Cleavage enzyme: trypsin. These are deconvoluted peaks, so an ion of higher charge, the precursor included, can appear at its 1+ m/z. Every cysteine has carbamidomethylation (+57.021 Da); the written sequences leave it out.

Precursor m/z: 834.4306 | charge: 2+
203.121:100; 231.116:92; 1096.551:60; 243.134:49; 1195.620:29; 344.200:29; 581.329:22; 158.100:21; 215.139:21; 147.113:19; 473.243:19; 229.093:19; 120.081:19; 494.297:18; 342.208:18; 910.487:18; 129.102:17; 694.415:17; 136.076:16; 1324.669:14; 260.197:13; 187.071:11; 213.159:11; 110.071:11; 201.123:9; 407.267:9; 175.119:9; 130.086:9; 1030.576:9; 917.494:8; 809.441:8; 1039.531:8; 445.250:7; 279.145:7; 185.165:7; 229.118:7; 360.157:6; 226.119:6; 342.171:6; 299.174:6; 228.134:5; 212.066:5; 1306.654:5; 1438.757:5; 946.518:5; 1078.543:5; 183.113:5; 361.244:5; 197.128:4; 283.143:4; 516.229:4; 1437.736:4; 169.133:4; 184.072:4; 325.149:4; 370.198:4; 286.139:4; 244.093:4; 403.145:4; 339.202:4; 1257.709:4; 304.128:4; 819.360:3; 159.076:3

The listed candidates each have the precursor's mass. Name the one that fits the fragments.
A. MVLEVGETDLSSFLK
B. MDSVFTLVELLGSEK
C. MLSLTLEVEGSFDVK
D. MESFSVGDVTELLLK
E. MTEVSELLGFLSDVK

Option A: MVLEVGETDLSSFLK. Series b and y, matched ions: 16 for A, 2 for B, 2 for C, 3 for D and 1 for E.

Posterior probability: 99%
Peak annotations: 203.121 a2 | 231.116 b2 | 1096.551 y10 | 243.134 internal LE | 1195.620 y11 | 344.200 b3 | 581.329 y5 | 215.139 internal LE-CO | 147.113 y1 | 473.243 b4 | 120.081 Imm-F | 494.297 y4 | 910.487 y8 | 129.102 y1-H2O | 694.415 y6 | 1324.669 y12 | 260.197 y2 | 187.071 internal GE | 213.159 internal VL | 201.123 internal LS | 407.267 y3 | 130.086 y1-NH3 | 809.441 y7 | 1039.531 y9 | 445.250 a4 | 185.165 internal VL-CO | 229.118 internal EV | 1306.654 y12-H2O | 1078.543 y10-H2O | 183.113 internal LS-H2O | 1437.736 y13 | 286.139 internal EVG | 403.145 internal GETD | 159.076 internal GE-CO